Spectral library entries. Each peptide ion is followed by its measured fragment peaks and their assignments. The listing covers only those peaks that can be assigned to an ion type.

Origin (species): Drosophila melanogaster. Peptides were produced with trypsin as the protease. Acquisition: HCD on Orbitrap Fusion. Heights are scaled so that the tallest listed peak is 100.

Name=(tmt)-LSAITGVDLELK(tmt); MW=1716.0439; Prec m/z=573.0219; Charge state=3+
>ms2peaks
1228.698:2(b10+) 1099.654:3(b9+) 986.571:68(b8+) 871.544:12(b7+) 846.513:23(y5+)
843.550:5(a7+) 828.503:3(y5-H2O+) 772.476:71(b6+) 754.465:11(b6-H2O+) 731.485:19(y4+)
715.454:33(b5+) 697.444:4(b5-H2O+) 687.460:2(a5+) 618.401:61(y3+) 614.406:57(b4+)
600.391:11(y3-H2O+) 586.411:8(a4+) 501.322:66(b3+) 489.359:100(y2+) 483.312:3(b3-H2O+)
473.328:8(a3+) 430.285:12(b2+) 376.275:98(y1+) 373.171:13(internal TGVD) 358.160:3(internal DLE)
343.254:8(b1+) 315.259:3(a1+) 272.124:10(internal GVD) 258.144:3(internal TGV) 243.133:7(internal LE)
230.170:28(tag ion) 229.118:11(internal DL) 215.139:6(internal IT) 215.102:4(internal VD) 201.123:23(internal DL-CO)
197.128:6(internal IT-H2O) 159.076:4(internal SA) 157.097:6(internal GV)
END
Match confidence: confident

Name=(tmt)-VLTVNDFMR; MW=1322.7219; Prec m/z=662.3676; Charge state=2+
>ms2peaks
1018.576:8(b7+) 995.496:27(y8+) 990.581:4(a7+) 882.413:12(y7+) 871.508:49(b6+)
781.365:5(y6+) 756.481:5(b5+) 682.296:3(y5+) 665.270:4(y5-NH3+) 653.362:4(prec-H2O++)
642.438:12(b4+) 624.427:4(b4-H2O+) 543.370:21(b3+) 525.359:5(b3-H2O+) 453.227:51(y3+)
442.322:16(b2+) 436.201:4(y3-NH3+) 377.145:4(internal NDF) 329.238:29(b1+) 329.145:3(internal VND)
306.159:4(y2+) 301.243:22(a1+) 289.132:9(y2-NH3+) 230.170:100(tag ion) 230.077:4(internal ND)
175.119:32(y1+) 158.092:7(y1-NH3+) 120.081:22(imm. F)
END
Match confidence: confident

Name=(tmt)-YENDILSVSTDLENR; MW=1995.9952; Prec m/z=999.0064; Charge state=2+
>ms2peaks
1604.775:4(y14+) 1476.735:8(y13+ isotope) 1475.731:7(y13+) 1467.722:9(b11+ isotope) 1466.722:7(b11+)
1362.691:4(y12+ isotope) 1361.688:4(y12+) 1247.664:27(y11+ isotope) 1246.661:24(y11+) 1164.615:4(b8+ isotope)
1163.614:4(b8+) 1146.604:6(b8-H2O+ isotope) 1145.604:6(b8-H2O+) 1133.578:14(y10+) 1064.545:13(b7+)
1046.535:14(b7-H2O+) 1036.551:4(a7+) 1020.493:13(y9+) 990.497:9(prec-NH3++) 977.513:22(b6+)
949.518:3(a6+) 933.461:5(y8+) 864.429:31(b5+) 836.434:5(a5+) 834.394:9(y7+)
751.345:100(b4+) 747.362:5(y6+) 646.315:5(y5+) 636.318:9(b3+) 531.288:76(y4+)
522.275:26(b2+) 514.261:6(y4-NH3+) 494.280:10(a2+) 472.202:4(internal ENDI) 418.204:5(y3+)
401.178:4(y3-NH3+) 393.233:24(b1+) 365.238:19(a1+) 304.113:5(internal STD) 289.161:43(y2+)
286.103:4(internal STD-H2O) 272.135:19(y2-NH3+) 230.170:85(tag ion) 175.119:29(y1+) 158.092:8(y1-NH3+)
136.076:3(imm. Y)
END
Match confidence: confident